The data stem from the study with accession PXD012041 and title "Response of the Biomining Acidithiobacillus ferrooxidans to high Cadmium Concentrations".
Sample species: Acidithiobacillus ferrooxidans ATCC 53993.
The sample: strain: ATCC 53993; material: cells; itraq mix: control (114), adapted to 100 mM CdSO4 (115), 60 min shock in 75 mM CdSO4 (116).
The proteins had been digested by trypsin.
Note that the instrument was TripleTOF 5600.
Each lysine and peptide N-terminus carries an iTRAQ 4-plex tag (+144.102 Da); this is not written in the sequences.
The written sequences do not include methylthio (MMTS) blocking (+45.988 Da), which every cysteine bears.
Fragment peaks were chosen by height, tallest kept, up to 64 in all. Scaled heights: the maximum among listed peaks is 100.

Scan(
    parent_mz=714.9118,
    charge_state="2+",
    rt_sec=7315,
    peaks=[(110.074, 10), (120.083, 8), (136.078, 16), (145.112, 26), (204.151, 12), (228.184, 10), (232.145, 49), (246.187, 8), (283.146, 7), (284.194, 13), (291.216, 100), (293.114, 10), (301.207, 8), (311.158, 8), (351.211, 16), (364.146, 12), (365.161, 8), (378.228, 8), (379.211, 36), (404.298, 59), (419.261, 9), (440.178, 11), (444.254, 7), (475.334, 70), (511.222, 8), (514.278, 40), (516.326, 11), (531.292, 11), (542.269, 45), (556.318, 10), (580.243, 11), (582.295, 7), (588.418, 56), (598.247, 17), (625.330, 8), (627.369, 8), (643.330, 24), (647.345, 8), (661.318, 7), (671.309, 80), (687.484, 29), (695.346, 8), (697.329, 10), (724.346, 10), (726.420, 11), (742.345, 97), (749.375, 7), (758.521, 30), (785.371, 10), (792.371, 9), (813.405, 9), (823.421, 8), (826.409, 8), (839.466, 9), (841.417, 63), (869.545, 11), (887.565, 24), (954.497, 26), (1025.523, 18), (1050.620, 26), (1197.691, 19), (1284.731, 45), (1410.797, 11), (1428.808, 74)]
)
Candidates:
1. SFYEAVLAIK [near certain, 99%]
Modified residues: only the fixed ones
Molecular formula: C63[13C]6H109N13[15N]2O17
Monoisotopic mass: 1427.8268 Da
Error: -12.4 ppm
Matched intensity: 68%
Bond coverage: 9 of 9
Protein: VOC family protein (DN052_00250, A0A2W1K4H6)
Species: Acidithiobacillus ferrooxidans
Observed mass: 1427.809 Da
Stretches of unproven order: none
Marked peaks:
120.08	Imm-F
136.08	Imm-Y
232.15	b1
284.19	int. AVL
291.22	y1
293.11	int. YE
351.21	a2
364.15	int. YEA
379.21	b2
404.30	y2
440.18	int. FYE
475.33	y3
514.28	a3
542.27	b3
588.42	y4
671.31	b4
687.48	y5
724.35	b5-H2O
742.35	b5
758.52	y6
823.42	b6-H2O
841.42	b6
869.55	y7-H2O
887.57	y7
954.50	b7
1025.52	b8
1050.62	y8
1197.69	y9